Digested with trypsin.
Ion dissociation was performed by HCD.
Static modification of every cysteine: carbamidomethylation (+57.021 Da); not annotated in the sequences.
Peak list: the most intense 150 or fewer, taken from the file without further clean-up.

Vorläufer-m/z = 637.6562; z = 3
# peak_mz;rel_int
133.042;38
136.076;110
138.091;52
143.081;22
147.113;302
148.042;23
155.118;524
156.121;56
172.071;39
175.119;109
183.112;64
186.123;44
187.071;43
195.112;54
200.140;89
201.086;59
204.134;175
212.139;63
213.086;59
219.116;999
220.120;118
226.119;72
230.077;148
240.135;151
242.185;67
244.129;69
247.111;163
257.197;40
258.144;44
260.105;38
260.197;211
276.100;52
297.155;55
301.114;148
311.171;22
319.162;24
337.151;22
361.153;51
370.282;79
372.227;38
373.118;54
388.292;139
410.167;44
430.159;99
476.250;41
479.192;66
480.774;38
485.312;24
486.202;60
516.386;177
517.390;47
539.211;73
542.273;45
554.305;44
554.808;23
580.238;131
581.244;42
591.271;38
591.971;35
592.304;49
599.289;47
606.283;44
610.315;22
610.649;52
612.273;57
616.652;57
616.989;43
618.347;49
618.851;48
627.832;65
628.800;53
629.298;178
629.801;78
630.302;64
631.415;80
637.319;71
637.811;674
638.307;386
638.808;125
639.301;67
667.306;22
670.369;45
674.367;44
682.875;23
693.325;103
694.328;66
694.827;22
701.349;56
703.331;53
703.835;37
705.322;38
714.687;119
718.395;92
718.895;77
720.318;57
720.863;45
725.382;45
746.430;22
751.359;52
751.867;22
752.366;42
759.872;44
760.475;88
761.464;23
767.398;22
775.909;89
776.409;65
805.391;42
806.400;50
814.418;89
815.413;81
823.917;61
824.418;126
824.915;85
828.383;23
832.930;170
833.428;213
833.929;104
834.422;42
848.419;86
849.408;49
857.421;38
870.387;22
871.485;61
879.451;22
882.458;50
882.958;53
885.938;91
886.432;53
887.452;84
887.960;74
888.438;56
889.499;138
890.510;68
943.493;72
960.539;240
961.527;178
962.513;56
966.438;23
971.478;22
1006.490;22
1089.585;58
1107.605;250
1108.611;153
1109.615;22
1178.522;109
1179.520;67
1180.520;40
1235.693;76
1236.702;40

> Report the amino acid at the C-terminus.
K (lysine).

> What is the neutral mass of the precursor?
Take the m/z, subtract 1.00728, multiply what remains by 3, and you get 1909.947 Da.

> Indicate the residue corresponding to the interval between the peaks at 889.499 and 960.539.
Subtraction gives 71.040, which matches the residue mass of alanine (A) (71.037).

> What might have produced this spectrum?
1. M[+15.9949]VNDAEKFAEEDKKLK (prob. 99%)

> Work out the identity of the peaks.
m/z 147.113: y1
m/z 260.197: y2
m/z 388.292: y3
m/z 516.386: y4
m/z 631.415: y5
m/z 889.499: y7
m/z 960.539: y8
m/z 480.774: y8(2+)
m/z 1107.605: y9
m/z 554.305: y9(2+)
m/z 1235.693: y10
m/z 618.347: y10(2+)
m/z 682.875: y11(2+)
m/z 718.395: y12(2+)
m/z 775.909: y13(2+)
m/z 832.930: y14(2+)
m/z 882.458: y15(2+)
m/z 247.111: b2
m/z 361.153: b3
m/z 242.185: y2-H2O
m/z 370.282: y3-H2O
m/z 871.485: y7-H2O
m/z 1089.585: y9-H2O
m/z 674.367: y11-NH3(2+)
m/z 767.398: y13-NH3(2+)
m/z 823.917: y14-H2O(2+)
m/z 824.418: y14-NH3(2+)
m/z 183.112: b2-CH4SO
m/z 297.155: b3-CH4SO
m/z 219.116: a2
m/z 301.114: int NDA
m/z 372.227: int DKK
m/z 430.159: int NDAE
m/z 476.250: int AEKF
m/z 485.312: int DKKL
m/z 220.120: a2 isotope
m/z 517.390: y4 isotope
m/z 554.808: y9(2+) isotope
m/z 618.851: y10(2+) isotope
m/z 718.895: y12(2+) isotope
m/z 776.409: y13(2+) isotope
m/z 824.915: y14-NH3(2+) isotope
m/z 833.428: y14(2+) isotope
m/z 833.929: y14(2+) 2nd isotope
m/z 882.958: y15(2+) isotope
m/z 890.510: y7 isotope
m/z 1108.611: y9 isotope
m/z 1109.615: y9 2nd isotope
m/z 1236.702: y10 isotope

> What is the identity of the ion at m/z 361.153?
The peak at m/z 361.153 is b3: the first 3 residues (MVN), charge 1+.